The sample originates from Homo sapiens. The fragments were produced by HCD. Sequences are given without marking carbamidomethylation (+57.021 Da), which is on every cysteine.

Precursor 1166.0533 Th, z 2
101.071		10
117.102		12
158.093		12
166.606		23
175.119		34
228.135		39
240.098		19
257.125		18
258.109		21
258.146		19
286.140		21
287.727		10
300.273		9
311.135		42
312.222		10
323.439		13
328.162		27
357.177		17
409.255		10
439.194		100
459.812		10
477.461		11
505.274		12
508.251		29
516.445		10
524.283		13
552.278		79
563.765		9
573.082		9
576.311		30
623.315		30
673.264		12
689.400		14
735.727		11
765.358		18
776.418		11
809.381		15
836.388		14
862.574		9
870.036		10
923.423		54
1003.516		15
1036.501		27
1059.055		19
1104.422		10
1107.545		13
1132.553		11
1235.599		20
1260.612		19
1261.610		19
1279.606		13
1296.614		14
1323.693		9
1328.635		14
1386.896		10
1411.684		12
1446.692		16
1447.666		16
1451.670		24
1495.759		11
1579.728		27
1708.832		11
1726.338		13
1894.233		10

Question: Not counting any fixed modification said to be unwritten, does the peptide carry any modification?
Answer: Yes, it is modified: cyclisation to pyroglutamate on the N-terminus.

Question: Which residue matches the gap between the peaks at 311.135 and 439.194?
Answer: The match is glutamine (Q): gap 128.059, residue mass 128.059.

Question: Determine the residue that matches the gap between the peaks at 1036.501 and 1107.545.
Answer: The gap amounts to 71.044; the matching residue is alanine (A) at residue mass 71.037.

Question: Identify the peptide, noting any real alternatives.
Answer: [Gln->pyro-Glu]-QAQQLAEGASEQALSAQEGFER
Conf.: firm

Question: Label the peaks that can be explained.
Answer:
immonium Q: 101.071
y1-NH3: 158.093
y1: 175.119
int EQ-H2O: 240.098
int QQ: 257.125
int EQ: 258.109
b3: 311.135
int AQQ: 328.162
b4: 439.194
y4: 508.251
a5: 524.283
b5: 552.278
b6: 623.315
y6: 765.358
b8: 809.381
y7: 836.388
y8: 923.423
y9: 1036.501
y10: 1107.545
y11: 1235.599
y13: 1451.670
y15: 1579.728

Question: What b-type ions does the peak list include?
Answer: b3, b4, b5, b6 and b8.